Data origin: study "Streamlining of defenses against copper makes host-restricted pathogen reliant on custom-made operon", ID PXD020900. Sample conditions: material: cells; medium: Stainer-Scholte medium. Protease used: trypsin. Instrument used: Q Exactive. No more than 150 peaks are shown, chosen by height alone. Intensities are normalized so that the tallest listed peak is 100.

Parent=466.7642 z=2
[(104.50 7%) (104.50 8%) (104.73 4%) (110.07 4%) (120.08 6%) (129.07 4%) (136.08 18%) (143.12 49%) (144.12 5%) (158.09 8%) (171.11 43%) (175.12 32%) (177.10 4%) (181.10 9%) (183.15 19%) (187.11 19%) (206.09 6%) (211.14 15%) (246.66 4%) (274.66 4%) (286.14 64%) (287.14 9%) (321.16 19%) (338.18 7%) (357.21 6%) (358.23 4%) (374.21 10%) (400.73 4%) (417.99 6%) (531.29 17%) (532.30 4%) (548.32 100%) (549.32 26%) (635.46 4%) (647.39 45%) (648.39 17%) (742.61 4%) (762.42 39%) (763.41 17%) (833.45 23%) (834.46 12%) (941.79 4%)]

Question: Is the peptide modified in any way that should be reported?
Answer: No, nothing to report.

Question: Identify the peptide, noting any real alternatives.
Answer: VADVPIYR
Assignment confidence: very high, 99%

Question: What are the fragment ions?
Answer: 136.08 = Imm-Y, 143.12 = a2, 144.12 = a2 iso1, 158.09 = y1-NH3, 171.11 = b2, 175.12 = y1, 183.15 = internal PI-CO, 211.14 = internal PI, 274.66 = y4^2, 286.14 = b3, 287.14 = b3 iso1, 321.16 = y2-NH3, 338.18 = y2, 531.29 = y4-NH3, 532.30 = y4-NH3 iso1, 548.32 = y4, 549.32 = y4 iso1, 647.39 = y5, 648.39 = y5 iso1, 762.42 = y6, 763.41 = y6 iso1, 833.45 = y7, 834.46 = y7 iso1

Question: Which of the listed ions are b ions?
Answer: b2 and b3.

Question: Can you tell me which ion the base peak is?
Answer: The peak at m/z 548.32 belongs to y4, i.e. the last 4 residues (PIYR), charge 1+.

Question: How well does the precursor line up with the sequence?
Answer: The m/z calculates to 466.7636, so the error is +1.2 ppm.